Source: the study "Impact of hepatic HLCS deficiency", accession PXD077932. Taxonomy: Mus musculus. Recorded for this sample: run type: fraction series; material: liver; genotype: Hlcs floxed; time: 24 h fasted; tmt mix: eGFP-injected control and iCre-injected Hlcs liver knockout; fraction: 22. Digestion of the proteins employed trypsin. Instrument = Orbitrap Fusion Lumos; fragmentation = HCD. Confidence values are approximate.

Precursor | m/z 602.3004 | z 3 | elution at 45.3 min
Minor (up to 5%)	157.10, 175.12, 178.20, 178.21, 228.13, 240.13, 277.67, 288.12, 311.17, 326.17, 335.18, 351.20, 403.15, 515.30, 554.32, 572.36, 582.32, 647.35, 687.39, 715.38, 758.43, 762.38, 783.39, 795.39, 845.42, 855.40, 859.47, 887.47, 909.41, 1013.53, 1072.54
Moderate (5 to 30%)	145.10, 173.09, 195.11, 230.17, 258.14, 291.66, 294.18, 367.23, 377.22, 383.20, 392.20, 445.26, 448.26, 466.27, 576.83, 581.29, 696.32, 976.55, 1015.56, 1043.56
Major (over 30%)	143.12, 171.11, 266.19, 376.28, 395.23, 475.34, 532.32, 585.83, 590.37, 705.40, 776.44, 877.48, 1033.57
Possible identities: {"[TMT6plex]-TNHSNIM[Oxidation]DDPFIR": "90%"}
Monoisotopic mass: 1803.8777 Da
Bond coverage: 9 of 12
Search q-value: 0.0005
Taxon: Mus musculus
Order not fixed by the main ion series: T1-N2, P10-I12
Labelled peaks:
mz,ion
175.12,y1
230.17,tag ion
291.66,b3^2+
326.17,b4-18^2+
335.18,b4^2+
383.20,b5-18^2+
392.20,b5^2+
445.26,b2
515.30,y4-17
532.32,y4
554.32,a3
582.32,b3
647.35,y5
762.38,y6
783.39,b5
845.42,y7-64
909.41,y7
1072.54,y9-64